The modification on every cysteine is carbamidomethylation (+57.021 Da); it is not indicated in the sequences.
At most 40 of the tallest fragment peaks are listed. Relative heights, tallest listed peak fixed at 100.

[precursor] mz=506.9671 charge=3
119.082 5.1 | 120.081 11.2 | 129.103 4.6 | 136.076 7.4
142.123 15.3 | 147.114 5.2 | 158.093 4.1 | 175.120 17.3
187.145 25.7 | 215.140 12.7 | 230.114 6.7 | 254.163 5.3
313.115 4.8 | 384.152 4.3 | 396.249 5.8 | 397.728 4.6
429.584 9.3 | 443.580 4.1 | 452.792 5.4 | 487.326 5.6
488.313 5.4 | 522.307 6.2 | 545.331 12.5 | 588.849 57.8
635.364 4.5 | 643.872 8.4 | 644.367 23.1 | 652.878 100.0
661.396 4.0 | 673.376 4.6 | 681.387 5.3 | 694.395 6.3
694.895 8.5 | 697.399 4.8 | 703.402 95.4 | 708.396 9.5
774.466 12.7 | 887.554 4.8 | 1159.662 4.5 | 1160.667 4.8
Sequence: ITQSNAILRYIAR
Match confidence: confident, 99%
Modified residues: none
Monoisotopic mass: 1517.8678 Da
Error: +7.7 ppm
Explained intensity: 79%
Observed mass: 1517.879 Da
Residues the ladder does not order: L8-R9, Y10-A12
Matched peaks: 175.120 y1, 522.307 y4, 396.249 y6^2, 452.792 y7^2, 488.313 y8^2, 545.331 y9^2, 588.849 y10^2, 652.878 y11^2, 703.402 y12^2, 215.140 b2, 158.093 y1-NH3, 774.466 y6-NH3, 887.554 y7-NH3, 1159.662 y10-NH3, 643.872 y11-H2O^2, 644.367 y11-NH3^2, 694.395 y12-H2O^2, 694.895 y12-NH3^2, 187.145 a2, 230.114 TQ internal, 136.076 immonium Y, 1160.667 y10-NH3 isotope

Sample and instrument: The sample analysed here came from Homo sapiens. The proteins had been digested by trypsin. Fragmented by HCD.